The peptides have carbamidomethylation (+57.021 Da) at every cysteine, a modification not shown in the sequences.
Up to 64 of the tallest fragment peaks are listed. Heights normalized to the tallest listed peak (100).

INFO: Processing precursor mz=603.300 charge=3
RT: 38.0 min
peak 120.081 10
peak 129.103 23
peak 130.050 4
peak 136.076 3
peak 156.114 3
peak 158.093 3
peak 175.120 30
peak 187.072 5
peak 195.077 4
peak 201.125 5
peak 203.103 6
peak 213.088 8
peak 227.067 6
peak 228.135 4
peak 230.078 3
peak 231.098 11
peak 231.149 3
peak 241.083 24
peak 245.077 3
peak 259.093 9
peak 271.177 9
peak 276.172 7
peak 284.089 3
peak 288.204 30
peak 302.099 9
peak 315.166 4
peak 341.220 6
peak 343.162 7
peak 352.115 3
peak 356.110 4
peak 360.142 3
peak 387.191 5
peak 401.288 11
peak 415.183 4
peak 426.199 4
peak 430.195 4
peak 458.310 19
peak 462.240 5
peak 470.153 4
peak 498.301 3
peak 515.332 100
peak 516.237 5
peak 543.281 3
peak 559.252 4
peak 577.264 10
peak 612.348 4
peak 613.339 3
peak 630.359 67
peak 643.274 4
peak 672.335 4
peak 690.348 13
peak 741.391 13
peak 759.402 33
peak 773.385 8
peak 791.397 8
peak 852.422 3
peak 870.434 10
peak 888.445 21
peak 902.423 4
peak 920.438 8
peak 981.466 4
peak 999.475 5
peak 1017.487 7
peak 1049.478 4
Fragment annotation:
- y1+ +R, 175.120
- y2+ +I, 288.204
- y3+ +I, 401.288
- y4+ +G, 458.310
- y5+ +G, 515.332
- y6+ +D, 630.359
- y7+ +E, 759.402
- y8+ +E, 888.445
- y9+ +E, 1017.487
- b2+ +FK, 276.172
- b4+ +GE, 462.240
- b5+ +D, 577.264
- b6+ +L, 690.348
- b7+ +T, 791.397
- b8+ +E, 920.438
- b9+ +E, 1049.478
- y1-NH3+, 158.093
- y2-NH3+, 271.177
- y5-NH3+, 498.301
- y6-H2O+, 612.348
- y7-H2O+, 741.391
- y8-H2O+, 870.434
- y9-H2O+, 999.475
- b5-H2O+, 559.252
- b6-H2O+, 672.335
- b7-H2O+, 773.385
- b8-H2O+, 902.423
- b9-H2O++, 516.237
- internal GE, 187.072
- internal TE-CO, 203.103
- internal TE-H2O, 213.088
- internal ED-H2O, 227.067
- internal GGI, 228.135
- internal DGG, 230.078
- internal TE, 231.098
- internal EE-H2O, 241.083
- internal ED, 245.077
- internal EE, 259.093
- internal GED-H2O, 284.089
- internal GED, 302.099
- internal KGE, 315.166
- internal GGII, 341.220
- internal DGGI, 343.162
- internal TEE, 360.142
- internal GEDL, 415.183
- internal KGED, 430.195
- Imm-F, 120.081
Rank 1: FKGEDLTEEEDGGIIR, fairly high
Theoretical neutral mass: 1806.8636 Da
Share of listed intensity explained: 87%
Taxon: Homo sapiens
Measured neutral mass: 1806.878 Da
Stretches of unproven order: F1-K2, G3-E4

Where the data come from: The material is from Homo sapiens. Ion dissociation was performed by HCD.